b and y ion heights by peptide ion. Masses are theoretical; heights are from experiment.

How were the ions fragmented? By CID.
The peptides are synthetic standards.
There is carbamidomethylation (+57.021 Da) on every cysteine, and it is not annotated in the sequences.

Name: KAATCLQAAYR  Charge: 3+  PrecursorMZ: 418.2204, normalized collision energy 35
136.0919   1 <b(3)++>
175.1190   2 <y(1)+>
186.6157   1 <b(4)++>
200.1394   2 <b(2)+>
205.1133   1 <y(3)++>
240.6319   12 <y(4)++>
266.6310   4 <b(5)++>
271.1765   4 <b(3)+>
304.6612   14 <y(5)++>
323.1731   34 <b(6)++>
338.1823   16 <y(2)+>
361.2032   7 <y(6)++>
372.2242   5 <b(4)+>
387.2024   99 <b(7)++>
409.2194   49 <y(3)+>
422.7209   2 <b(8)++>
441.2185   6 <y(7)++>
458.2395   10 <b(9)++>
480.2565   100 <y(4)+>
491.7424   3 <y(8)++>
527.2609   1 <y(9)++>
532.2548   34 <b(5)+>
539.7711   2 <b(10)++>
562.7795   5 <y(10)++>
608.3151   36 <y(5)+>
645.3389   20 <b(6)+>
721.3992   1 <y(6)+>
773.3975   7 <b(7)+>
844.4346   1 <b(8)+>
915.4717   1 <b(9)+>

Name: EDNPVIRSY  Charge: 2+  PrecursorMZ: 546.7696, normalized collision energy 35
182.0812   6 <y(1)+>
245.0768   7 <b(2)+>
269.1132   12 <y(2)+>
319.1870   1 <y(5)++>
359.1198   7 <b(3)+>
367.7134   17 <y(6)++>
412.7167   1 <b(7)++>
425.2143   100 <y(3)+>
456.1725   6 <b(4)+>
456.2327   6 <b(8)++>
482.2484   1 <y(8)++>
538.2984   50 <y(4)+>
555.2409   2 <b(5)+>
637.3668   7 <y(5)+>
668.3250   12 <b(6)+>
734.4196   34 <y(6)+>
824.4261   6 <b(7)+>
848.4625   10 <y(7)+>
911.4581   6 <b(8)+>
963.4894   1 <y(8)+>

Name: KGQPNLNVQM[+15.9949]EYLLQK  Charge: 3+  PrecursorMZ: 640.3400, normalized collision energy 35
186.1237   1 <b(2)+>
206.1212   1 <b(4)++>
251.1734   1 <y(4)++>
263.1426   1 <b(5)++>
275.1714   18 <y(2)+>
314.1823   31 <b(3)+>
319.6847   3 <b(6)++>
376.7061   14 <b(7)++>
388.2554   45 <y(3)+>
397.2263   3 <y(6)++>
411.2350   2 <b(4)+>
426.2403   57 <b(8)++>
470.7440   39 <y(7)++>
490.2696   41 <b(9)++>
501.3395   44 <y(4)+>
534.7733   77 <y(8)++>
563.7873   73 <b(10)++>
584.3076   53 <y(9)++>
628.3086   31 <b(11)++>
664.4028   48 <y(5)+>
697.8710   7 <y(11)++>
709.8403   45 <b(12)++>
752.4050   80 <b(7)+>
766.3823   71 <b(13)++>
793.4454   62 <y(6)+>
803.4189   71 <y(13)++>
822.9243   69 <b(14)++>
851.4734   55 <b(8)+>
867.4482   4 <y(14)++>
886.9536   92 <b(15)++>
895.9589   3 <y(15)++>
940.4808   100 <y(7)+>
979.5320   25 <b(9)+>
1068.5394   35 <y(8)+>
1126.5674   1 <b(10)+>
1167.6078   4 <y(9)+>
1255.6100   1 <b(11)+>
1281.6508   1 <y(10)+>
1394.7349   1 <y(11)+>
1418.6732   1 <b(12)+>
1531.7573   1 <b(13)+>

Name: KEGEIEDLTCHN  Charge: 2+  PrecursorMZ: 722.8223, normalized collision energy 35
258.1448   7 <b(2)+>
270.1197   20 <y(2)+>
315.1663   2 <b(3)+>
380.1581   1 <y(6)++>
401.1849   1 <b(7)++>
430.1503   16 <y(3)+>
444.2089   9 <b(4)+>
501.2215   1 <y(8)++>
508.2508   1 <b(9)++>
531.1980   28 <y(4)+>
557.2930   18 <b(5)+>
588.2661   1 <b(10)++>
594.2535   1 <y(10)++>
644.2820   48 <y(5)+>
656.7955   100 <b(11)++>
658.7748   7 <y(11)++>
686.3356   20 <b(6)+>
759.3090   33 <y(6)+>
801.3625   56 <b(7)+>
888.3516   39 <y(7)+>
914.4465   27 <b(8)+>
1001.4357   34 <y(8)+>
1015.4942   27 <b(9)+>
1130.4783   4 <y(9)+>
1175.5249   52 <b(10)+>
1187.4998   40 <y(10)+>
1312.5837   2 <b(11)+>
1316.5424   32 <y(11)+>

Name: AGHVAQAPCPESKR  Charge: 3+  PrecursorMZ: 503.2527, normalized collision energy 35
152.1106   1 <y(2)++>
175.1190   3 <y(1)+>
183.1002   1 <b(4)++>
195.6266   1 <y(3)++>
260.1479   2 <y(4)++>
266.1248   24 <b(3)+>
282.6481   2 <b(6)++>
303.2139   2 <y(2)+>
308.6743   18 <y(5)++>
318.1666   3 <b(7)++>
365.1932   19 <b(4)+>
366.6930   11 <b(8)++>
388.6896   5 <y(6)++>
390.2459   8 <y(3)+>
436.2303   12 <b(5)+>
437.2160   1 <y(7)++>
446.7083   15 <b(9)++>
472.7346   16 <y(8)++>
519.2885   7 <y(4)+>
536.7639   7 <y(9)++>
559.7560   2 <b(11)++>
564.2889   14 <b(6)+>
572.2824   85 <y(10)++>
603.2720   2 <b(12)++>
616.3413   100 <y(5)+>
621.8166   46 <y(11)++>
635.3260   56 <b(7)+>
667.3195   2 <b(13)++>
690.3461   6 <y(12)++>
718.8568   1 <y(13)++>
732.3787   3 <b(8)+>
776.3719   8 <y(6)+>
873.4247   20 <y(7)+>
892.4094   5 <b(9)+>
944.4619   3 <y(8)+>
989.4622   1 <b(10)+>
1072.5204   1 <y(9)+>
1118.5048   1 <b(11)+>
1143.5575   1 <y(10)+>
1205.5367   1 <b(12)+>

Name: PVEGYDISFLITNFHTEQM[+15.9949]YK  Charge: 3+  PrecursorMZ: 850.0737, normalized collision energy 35
293.1387   1 <y(4)++>
310.1761   1 <y(2)+>
326.1711   4 <b(3)+>
383.1925   2 <b(4)+>
408.1838   1 <y(6)++>
457.2115   2 <y(3)+>
476.7133   1 <y(7)++>
546.2559   2 <b(5)+>
550.2475   1 <y(8)++>
585.2701   2 <y(4)+>
607.2690   2 <y(9)++>
657.7928   5 <y(10)++>
661.2828   5 <b(6)+>
714.3127   5 <y(5)+>
714.3348   5 <y(11)++>
770.8768   4 <y(12)++>
774.3668   2 <b(7)+>
815.3604   7 <y(6)+>
861.3989   1 <b(8)+>
867.4303   1 <b(15)++>
887.9271   15 <y(14)++>
917.9542   2 <b(16)++>
944.4691   13 <y(15)++>
952.4193   5 <y(7)+>
982.4755   2 <b(17)++>
1001.9826   24 <y(16)++>
1008.4673   3 <b(9)+>
1046.5048   2 <b(18)++>
1083.5143   12 <y(17)++>
1099.4877   2 <y(8)+>
1112.0250   41 <y(18)++>
1121.5514   4 <b(10)+>
1176.5463   100 <y(19)++>
1201.5541   2 <b(20)++>
1213.5306   4 <y(9)+>
1226.0804   11 <y(20)++>
1234.6354   1 <b(11)+>
1314.5784   6 <y(10)+>
1335.6831   1 <b(12)+>
1427.6624   2 <y(11)+>
1449.7261   1 <b(13)+>
1540.7465   1 <y(12)+>
1596.7944   1 <b(14)+>
1687.8148   1 <y(13)+>
1774.8469   1 <y(14)+>

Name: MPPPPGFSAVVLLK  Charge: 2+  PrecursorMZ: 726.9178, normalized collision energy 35
229.1005   1 <b(2)+>
260.1969   1 <y(2)+>
326.1533   2 <b(3)+>
373.2809   1 <y(3)+>
423.2061   1 <b(4)+>
467.2920   1 <y(9)++>
472.3493   1 <y(4)+>
515.8184   4 <y(10)++>
520.2588   1 <b(5)+>
564.3448   6 <y(11)++>
571.4178   1 <y(5)+>
577.2803   1 <b(6)+>
612.8712   100 <y(12)++>
642.4549   1 <y(6)+>
661.3976   20 <y(13)++>
729.4869   1 <y(7)+>
811.3807   1 <b(8)+>
876.5553   1 <y(8)+>
882.4178   1 <b(9)+>
933.5768   1 <y(9)+>
981.4863   1 <b(10)+>
1030.6295   4 <y(10)+>
1080.5547   1 <b(11)+>
1127.6823   6 <y(11)+>
1193.6387   1 <b(12)+>
1224.7351   25 <y(12)+>
1306.7228   1 <b(13)+>
1321.7878   1 <y(13)+>

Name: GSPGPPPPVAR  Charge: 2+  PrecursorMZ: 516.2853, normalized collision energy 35
175.1190   1 <y(1)+>
242.1135   1 <b(3)+>
246.1561   1 <y(2)+>
270.1686   1 <y(5)++>
299.1350   2 <b(4)+>
318.6950   1 <y(6)++>
345.2245   1 <y(3)+>
367.2214   11 <y(7)++>
396.1878   1 <b(5)+>
442.2773   1 <y(4)+>
444.2585   100 <y(9)++>
487.7745   1 <y(10)++>
493.2405   1 <b(6)+>
539.3300   1 <y(5)+>
590.2933   1 <b(7)+>
636.3828   1 <y(6)+>
687.3461   1 <b(8)+>
733.4355   5 <y(7)+>
786.4145   1 <b(9)+>
790.4570   1 <y(8)+>
857.4516   1 <b(10)+>
887.5098   1 <y(9)+>

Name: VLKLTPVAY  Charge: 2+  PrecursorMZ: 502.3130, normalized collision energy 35
182.0812   45 <y(1)+>
213.1598   14 <b(2)+>
253.1183   36 <y(2)+>
326.7232   1 <b(6)++>
341.2547   8 <b(3)+>
352.1867   1 <y(3)+>
376.2574   3 <b(7)++>
396.2367   1 <y(7)++>
411.7760   38 <b(8)++>
449.2395   98 <y(4)+>
452.7787   1 <y(8)++>
454.3388   16 <b(4)+>
550.2871   23 <y(5)+>
555.3865   88 <b(5)+>
652.4392   1 <b(6)+>
663.3712   13 <y(6)+>
751.5076   69 <b(7)+>
791.4662   51 <y(7)+>
822.5447   100 <b(8)+>
904.5502   3 <y(8)+>

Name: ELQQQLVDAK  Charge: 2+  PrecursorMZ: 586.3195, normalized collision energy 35
218.1499   19 <y(2)+>
243.1339   2 <b(2)+>
333.1768   100 <y(3)+>
337.1976   1 <y(6)++>
371.1925   3 <b(3)+>
401.2269   2 <y(7)++>
432.2453   50 <y(4)+>
465.2562   38 <y(8)++>
499.2511   2 <b(4)+>
521.7982   2 <y(9)++>
545.3293   38 <y(5)+>
627.3097   4 <b(5)+>
673.3879   32 <y(6)+>
740.3937   9 <b(6)+>
801.4465   43 <y(7)+>
839.4622   23 <b(7)+>
929.5051   12 <y(8)+>
954.4891   8 <b(8)+>
1025.5262   6 <b(9)+>

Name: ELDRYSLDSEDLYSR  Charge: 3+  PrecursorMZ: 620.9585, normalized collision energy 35
175.1190   1 <y(1)+>
243.1339   2 <b(2)+>
257.6346   1 <b(4)++>
262.1510   18 <y(2)+>
269.6528   1 <y(4)++>
327.1663   3 <y(5)++>
339.1663   1 <b(5)++>
358.1609   1 <b(3)+>
382.6823   1 <b(6)++>
391.6876   2 <y(6)++>
425.2143   95 <y(3)+>
435.2036   13 <y(7)++>
439.2243   4 <b(7)++>
492.7171   10 <y(8)++>
496.7378   8 <b(8)++>
514.2620   4 <b(4)+>
538.2984   32 <y(4)+>
540.2538   18 <b(9)++>
549.2591   8 <y(9)++>
592.7751   4 <y(10)++>
604.7751   26 <b(10)++>
653.3253   100 <y(5)+>
662.2886   25 <b(11)++>
674.3068   1 <y(11)++>
677.3253   2 <b(5)+>
718.8306   31 <b(12)++>
752.3574   2 <y(12)++>
764.3574   8 <b(6)+>
782.3679   24 <y(6)+>
800.3623   12 <b(13)++>
809.8708   14 <y(13)++>
843.8783   4 <b(14)++>
866.4128   1 <y(14)++>
869.4000   24 <y(7)+>
877.4414   10 <b(7)+>
984.4269   20 <y(8)+>
992.4683   8 <b(8)+>
1079.5004   3 <b(9)+>
1097.5110   2 <y(9)+>
1184.5430   1 <y(10)+>
1208.5430   1 <b(10)+>
1323.5699   2 <b(11)+>
1436.6539   1 <b(12)+>

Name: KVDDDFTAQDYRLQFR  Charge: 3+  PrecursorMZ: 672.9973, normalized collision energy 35
228.1707   1 <b(2)+>
282.1686   1 <y(4)++>
287.1294   1 <b(5)++>
322.1874   1 <y(2)+>
343.1976   2 <b(3)+>
360.2192   1 <y(5)++>
411.1874   1 <b(7)++>
441.7509   50 <y(6)++>
446.7060   1 <b(8)++>
450.2459   1 <y(3)+>
458.2245   4 <b(4)+>
499.2643   1 <y(7)++>
563.2936   4 <y(8)++>
563.3300   4 <y(4)+>
568.2487   1 <b(10)++>
573.2515   4 <b(5)+>
598.8122   2 <y(9)++>
649.3360   6 <y(10)++>
649.7804   6 <b(11)++>
719.4311   1 <y(5)+>
720.3199   1 <b(6)+>
722.8702   32 <y(11)++>
727.8309   1 <b(12)++>
780.3837   34 <y(12)++>
784.3730   1 <b(13)++>
821.3676   1 <b(7)+>
837.8972   31 <y(13)++>
848.4023   2 <b(14)++>
882.4944   4 <y(6)+>
892.4047   1 <b(8)+>
895.4106   100 <y(14)++>
921.9365   1 <b(15)++>
944.9448   88 <y(15)++>
997.5214   1 <y(7)+>
1020.4633   1 <b(9)+>
1125.5800   1 <y(8)+>
1135.4902   12 <b(10)+>
1196.6171   1 <y(9)+>
1297.6648   1 <y(10)+>
1298.5536   1 <b(11)+>
1559.7601   1 <y(12)+>
1567.7388   1 <b(13)+>
1695.7972   1 <b(14)+>

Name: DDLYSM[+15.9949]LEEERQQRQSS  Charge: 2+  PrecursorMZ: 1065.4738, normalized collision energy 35
321.1405   1 <y(3)+>
344.1452   2 <b(3)+>
477.2416   4 <y(4)+>
507.2086   3 <b(4)+>
509.7549   6 <y(8)++>
574.2762   5 <y(9)++>
594.2406   3 <b(5)+>
605.3002   4 <y(5)+>
638.7974   2 <y(10)++>
695.3395   8 <y(11)++>
699.2981   1 <b(11)++>
733.3588   8 <y(6)+>
741.2760   1 <b(6)+>
763.3274   1 <b(12)++>
768.8572   2 <y(12)++>
812.3732   3 <y(13)++>
827.3567   2 <b(13)++>
854.3600   4 <b(7)+>
889.4598   30 <y(7)+>
893.9048   2 <y(14)++>
905.4072   6 <b(14)++>
950.4469   74 <y(15)++>
969.4365   5 <b(15)++>
983.4026   6 <b(8)+>
1007.9604   100 <y(16)++>
1018.5024   30 <y(8)+>
1112.4452   4 <b(9)+>
1147.5450   11 <y(9)+>
1241.4878   3 <b(10)+>
1276.5876   1 <y(10)+>
1389.6718   1 <y(11)+>
1397.5890   3 <b(11)+>
1525.6475   2 <b(12)+>
1536.7072   1 <y(12)+>
1623.7391   1 <y(13)+>
1653.7061   1 <b(13)+>
1786.8025   1 <y(14)+>
1809.8073   1 <b(14)+>

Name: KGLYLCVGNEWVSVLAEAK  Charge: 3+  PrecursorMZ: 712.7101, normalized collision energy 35
218.1499   5 <y(2)+>
266.1605   1 <y(5)++>
288.1812   1 <b(5)++>
299.2078   1 <b(3)+>
347.1925   14 <y(3)+>
359.2107   1 <y(7)++>
368.1965   1 <b(6)++>
408.7449   7 <y(8)++>
417.7307   2 <b(7)++>
418.2296   44 <y(4)+>
446.2415   1 <b(8)++>
462.2711   7 <b(4)+>
501.7846   14 <y(9)++>
503.2629   5 <b(9)++>
531.3137   48 <y(5)+>
566.3058   6 <y(10)++>
567.7842   37 <b(10)++>
575.3552   21 <b(5)+>
623.3273   13 <y(11)++>
630.3821   38 <y(6)+>
660.8239   60 <b(11)++>
701.3723   34 <y(13)++>
717.4141   45 <y(7)+>
735.3858   15 <b(6)+>
753.8741   30 <b(13)++>
781.3876   9 <y(14)++>
803.4083   28 <b(14)++>
816.4825   100 <y(8)+>
834.4542   16 <b(7)+>
837.9296   7 <y(15)++>
859.9504   69 <b(15)++>
891.4757   8 <b(8)+>
919.4613   6 <y(16)++>
959.9902   31 <b(17)++>
976.0033   4 <y(17)++>
995.5088   23 <b(18)++>
1002.5618   37 <y(9)+>
1004.5140   6 <y(18)++>
1005.5186   7 <b(9)+>
1131.6045   5 <y(10)+>
1134.5612   28 <b(10)+>
1245.6473   2 <y(11)+>
1302.6688   3 <y(12)+>
1320.6405   5 <b(11)+>
1401.7373   1 <y(13)+>
1419.7090   1 <b(12)+>
1605.8093   1 <b(14)+>
1718.8934   1 <b(15)+>